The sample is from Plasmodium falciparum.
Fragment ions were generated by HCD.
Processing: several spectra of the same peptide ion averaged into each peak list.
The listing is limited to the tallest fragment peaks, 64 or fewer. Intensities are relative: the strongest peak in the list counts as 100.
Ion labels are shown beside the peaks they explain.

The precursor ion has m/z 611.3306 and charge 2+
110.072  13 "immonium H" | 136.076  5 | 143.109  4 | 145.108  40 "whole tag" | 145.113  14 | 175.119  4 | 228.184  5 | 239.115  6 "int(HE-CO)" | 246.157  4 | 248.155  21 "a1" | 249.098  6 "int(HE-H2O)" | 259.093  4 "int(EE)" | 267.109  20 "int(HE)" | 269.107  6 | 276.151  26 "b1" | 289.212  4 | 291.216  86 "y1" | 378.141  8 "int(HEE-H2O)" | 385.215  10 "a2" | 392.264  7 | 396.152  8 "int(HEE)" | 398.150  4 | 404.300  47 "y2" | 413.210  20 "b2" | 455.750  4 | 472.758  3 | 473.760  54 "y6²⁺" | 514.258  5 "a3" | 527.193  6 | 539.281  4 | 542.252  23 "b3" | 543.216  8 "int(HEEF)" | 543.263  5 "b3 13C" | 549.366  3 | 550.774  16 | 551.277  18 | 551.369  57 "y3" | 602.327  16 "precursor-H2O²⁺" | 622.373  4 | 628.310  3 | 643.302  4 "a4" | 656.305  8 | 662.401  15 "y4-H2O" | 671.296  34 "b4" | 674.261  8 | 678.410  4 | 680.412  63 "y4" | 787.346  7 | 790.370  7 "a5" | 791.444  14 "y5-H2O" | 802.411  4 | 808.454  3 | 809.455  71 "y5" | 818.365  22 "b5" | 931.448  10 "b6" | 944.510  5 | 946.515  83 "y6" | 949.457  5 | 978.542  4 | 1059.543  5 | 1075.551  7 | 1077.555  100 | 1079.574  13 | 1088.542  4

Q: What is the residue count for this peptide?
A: Peptide length = 7 residues.

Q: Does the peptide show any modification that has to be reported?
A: Yes, the following: an iTRAQ 4-plex tag on the N-terminus and an iTRAQ 4-plex tag on K7.

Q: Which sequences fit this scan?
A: (itraq4)-MHEEFLK(itraq4)
Confidence in the match: 0.99

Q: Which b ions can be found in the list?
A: b1, b2, b3, b4, b5 and b6.

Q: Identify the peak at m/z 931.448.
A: The annotation at m/z 931.448 is b6, which stands for the first 6 residues (MHEEFL), charge 1+.